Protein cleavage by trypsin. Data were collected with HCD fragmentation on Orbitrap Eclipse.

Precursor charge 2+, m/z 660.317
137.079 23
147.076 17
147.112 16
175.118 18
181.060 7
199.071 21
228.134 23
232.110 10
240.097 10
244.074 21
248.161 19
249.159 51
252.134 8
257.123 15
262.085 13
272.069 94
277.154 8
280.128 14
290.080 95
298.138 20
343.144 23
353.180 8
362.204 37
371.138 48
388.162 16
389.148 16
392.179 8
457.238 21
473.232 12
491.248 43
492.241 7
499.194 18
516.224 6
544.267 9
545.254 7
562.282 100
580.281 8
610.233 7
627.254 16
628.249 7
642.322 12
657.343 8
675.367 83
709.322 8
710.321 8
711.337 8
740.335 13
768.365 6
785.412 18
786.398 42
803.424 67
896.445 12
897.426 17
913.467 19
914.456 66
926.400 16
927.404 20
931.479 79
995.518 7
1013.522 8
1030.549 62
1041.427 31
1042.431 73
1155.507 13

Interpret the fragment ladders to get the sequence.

The precursor ion at m/z 660.317 carries charge 2+, so its neutral mass is 1318.619 Da.

Beginning at water plus a proton (19.018), read the y ions from the C-terminus:
y1 147.112: +128.094 = K
y2 248.161: +101.049 = T
y3 362.204: +114.043 = N
y4 491.248: +129.044 = E
y5 562.282: +71.034 = A
y6 675.367: +113.085 = L/I
y7 803.424: +128.057 = Q
y8 931.479: +128.055 = Q
y9 1030.549: +99.070 = V
MH+ minus the last y ion: 289.08 = possibly C(+57.02) + E

b ions: N-terminus first, starting mass one proton (1.007):
b2 290.080: +289.073 = possibly C(+57.02) + E
b3 389.148: +99.068 = V

What the steps support is <289.073>VQQLAENTK; they leave the rest open. L is written for L/I.

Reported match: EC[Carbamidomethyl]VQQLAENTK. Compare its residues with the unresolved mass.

The gap of 289.073 is EC[Carbamidomethyl], calculated 289.073.
Its calculated mass is 1318.619 Da, and the precursor gives 1318.619.

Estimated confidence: almost certain, 99%
Assigned peaks:
y1	147.11
y2	248.16
y3	362.20
y4	491.25
y5	562.28
y6	675.37
y7	803.42
y8	931.48
y9	1030.55
b2	290.08
b3	389.15
y4-H2O	473.23
y5-H2O	544.27
y5-NH3	545.25
y7-H2O	785.41
y7-NH3	786.40
y8-H2O	913.47
y8-NH3	914.46
y8-H2O(2+)	457.24
y9-NH3	1013.52
b2-H2O	272.07
b3-H2O	371.14
b4-H2O	499.19
b5-H2O	627.25
b6-H2O	740.34
b10-H2O	1155.51
a2	262.09
internal VQ	228.13
internal QQ	257.12
internal C[Carbamidomethyl]VQ	388.16
internal C[Carbamidomethyl]VQQ	516.22